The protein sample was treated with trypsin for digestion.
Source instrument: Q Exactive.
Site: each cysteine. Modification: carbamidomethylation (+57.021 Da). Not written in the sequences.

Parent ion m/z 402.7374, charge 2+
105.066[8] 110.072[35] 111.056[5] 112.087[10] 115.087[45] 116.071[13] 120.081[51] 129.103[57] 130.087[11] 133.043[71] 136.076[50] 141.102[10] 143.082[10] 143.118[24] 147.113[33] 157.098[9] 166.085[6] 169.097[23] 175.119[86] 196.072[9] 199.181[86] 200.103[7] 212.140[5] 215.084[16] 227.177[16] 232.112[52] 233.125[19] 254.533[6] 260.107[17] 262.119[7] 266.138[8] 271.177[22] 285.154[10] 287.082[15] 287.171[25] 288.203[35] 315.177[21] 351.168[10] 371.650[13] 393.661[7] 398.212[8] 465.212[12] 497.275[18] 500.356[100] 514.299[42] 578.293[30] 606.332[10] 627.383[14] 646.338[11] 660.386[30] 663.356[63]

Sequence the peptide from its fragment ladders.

The neutral mass calculated from the precursor m/z 402.7374 and charge 2+ is 803.460 Da.

For the y series, read from the C-terminus and start from water plus a proton (19.018):
y1 147.113: +128.095 = K
y3 351.168: +204.055 = a gap (could be G + M(+15.99), in either order)
y4 465.212: +114.044 = N
y5 578.293: +113.081 = L/I
Remaining mass between the last y ion and MH+: 226.17 = possibly L/I + L/I

The steps fix [226.17 Da]LN[204.055 Da]K, where a mass stands for residues that they leave open. Each L may be isoleucine.

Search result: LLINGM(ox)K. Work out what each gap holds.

- LL: calculated 226.168, observed 226.17
- GM(ox): calculated 204.057, observed 204.055
Calculated mass 803.458 Da; observed 803.460 Da.

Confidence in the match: probable
Fragment ions: 147.11 y1+ | 351.17 y3+ | 465.21 y4+ | 578.29 y5+ | 227.18 b2+ | 129.10 y1-H2O+ | 130.09 y1-NH3+ | 287.17 y3-CH4SO+ | 514.30 y5-CH4SO+ | 627.38 y6-CH4SO+ | 199.18 a2+